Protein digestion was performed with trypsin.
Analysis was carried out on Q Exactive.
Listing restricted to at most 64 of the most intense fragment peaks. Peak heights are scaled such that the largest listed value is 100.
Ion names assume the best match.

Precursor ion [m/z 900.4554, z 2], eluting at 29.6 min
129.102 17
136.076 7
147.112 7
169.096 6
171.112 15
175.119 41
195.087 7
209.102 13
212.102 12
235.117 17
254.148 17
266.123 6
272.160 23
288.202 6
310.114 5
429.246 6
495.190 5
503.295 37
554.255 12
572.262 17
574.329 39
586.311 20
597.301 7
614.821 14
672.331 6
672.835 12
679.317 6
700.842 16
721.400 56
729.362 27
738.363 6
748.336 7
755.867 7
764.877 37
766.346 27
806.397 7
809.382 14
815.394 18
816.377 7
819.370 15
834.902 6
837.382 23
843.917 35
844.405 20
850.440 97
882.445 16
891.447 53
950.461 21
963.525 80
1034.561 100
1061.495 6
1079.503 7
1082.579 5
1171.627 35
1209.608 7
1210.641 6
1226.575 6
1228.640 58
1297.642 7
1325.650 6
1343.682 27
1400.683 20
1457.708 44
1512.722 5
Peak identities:
mz,ion
171.112,b2
175.119,y1
195.087,internal GH
209.102,internal HA
254.148,b3-H2O
266.123,internal GHA
272.160,b3
288.202,y2
310.114,internal N[Deamidated]GH
429.246,y4-NH3
503.295,y5
554.255,b7-H2O
572.262,b7
574.329,y6
586.311,y11^2+
614.821,y12^2+
672.331,y13^2+
700.842,y14^2+
721.400,y7
729.362,y15^2+
748.336,b9-H2O
755.867,y16-H2O^2+
764.877,y16^2+
766.346,b9
806.397,y17-H2O^2+
809.382,a10
815.394,y17^2+
819.370,b10-H2O
834.902,y18-H2O^2+
837.382,b10
843.917,y18^2+
850.440,y8
891.447,parent-H2O^2+
950.461,b11
963.525,y9
1034.561,y10
1061.495,b12-H2O
1079.503,b12
1171.627,y11
1210.641,y12-H2O
1226.575,b13
1228.640,y12
1325.650,y13-H2O
1343.682,y13
1400.683,y14
1457.708,y15
1512.722,b17
Top hit: IGTAGGN[Deamidated]GHAIEFAGSAIR
Chance of being right: 99%
Other candidates: none found
Precursor error: +0.0 ppm
Precursor neutral mass: 1798.896 Da
Order not shown by the fragments: G15-A17